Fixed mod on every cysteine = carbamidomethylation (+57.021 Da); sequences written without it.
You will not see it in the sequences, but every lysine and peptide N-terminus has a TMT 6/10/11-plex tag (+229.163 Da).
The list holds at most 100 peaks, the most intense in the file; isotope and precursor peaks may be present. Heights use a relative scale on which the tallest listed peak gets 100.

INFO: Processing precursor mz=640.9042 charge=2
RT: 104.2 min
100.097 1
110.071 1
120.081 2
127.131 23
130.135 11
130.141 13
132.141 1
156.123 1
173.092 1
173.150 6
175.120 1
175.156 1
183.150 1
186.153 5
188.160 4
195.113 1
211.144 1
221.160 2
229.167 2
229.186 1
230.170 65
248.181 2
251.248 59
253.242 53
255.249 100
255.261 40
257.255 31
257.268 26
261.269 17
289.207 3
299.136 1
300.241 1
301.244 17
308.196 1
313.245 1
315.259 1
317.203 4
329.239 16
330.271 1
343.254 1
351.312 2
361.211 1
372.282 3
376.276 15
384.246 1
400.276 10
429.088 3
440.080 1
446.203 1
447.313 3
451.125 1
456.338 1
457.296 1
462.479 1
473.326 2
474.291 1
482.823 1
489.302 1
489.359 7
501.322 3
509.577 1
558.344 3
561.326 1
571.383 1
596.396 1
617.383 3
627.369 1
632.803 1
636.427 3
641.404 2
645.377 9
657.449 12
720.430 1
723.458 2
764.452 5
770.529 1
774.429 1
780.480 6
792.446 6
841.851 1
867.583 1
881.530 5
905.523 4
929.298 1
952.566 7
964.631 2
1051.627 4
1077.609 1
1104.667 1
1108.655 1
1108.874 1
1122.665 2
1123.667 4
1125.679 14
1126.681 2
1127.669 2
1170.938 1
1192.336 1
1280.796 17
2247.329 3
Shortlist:
1. VATGSFLK (99%)
Precursor mass error: +2.6 ppm
Cleavages seen: 7 of 7
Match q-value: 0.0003
Source protein: PurE domain-containing protein (A0A3Q2CUQ0)
Protein positions: 705-712
Organism: Cyprinodon variegatus
Peak annotations:
- 230.170: tag ion
- 127.131: reporter ion
- 301.244: a1
- 1280.796: p
- 329.239: b1
- 376.276: y1
- 130.141: reporter ion
- 130.135: reporter ion
- 400.276: b2
- 645.377: b5
- 489.359: y2
- 952.566: y7
- 780.480: y5
- 792.446: b6
- 764.452: a6
- 881.530: y6
- 905.523: b7
- 636.427: y3
- 372.282: a2
- 617.383: a5
- 558.344: b4
- 501.322: b3
- 723.458: y4
- 473.326: a3
- 120.081: imm(F)
- 774.429: b6-18
- 627.369: b5-18

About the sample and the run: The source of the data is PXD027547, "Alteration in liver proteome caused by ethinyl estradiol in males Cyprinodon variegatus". Sample species: Cyprinodon variegatus. Sample details: run type: fraction series; material: liver; sex: male; TMT mix: 5 ethinyl estradiol 100 ng/L pools and 5 solvent control (DMSO) pools; time: 7 days exposure. Protein cleavage by trypsin. Measured on LTQ Orbitrap Elite.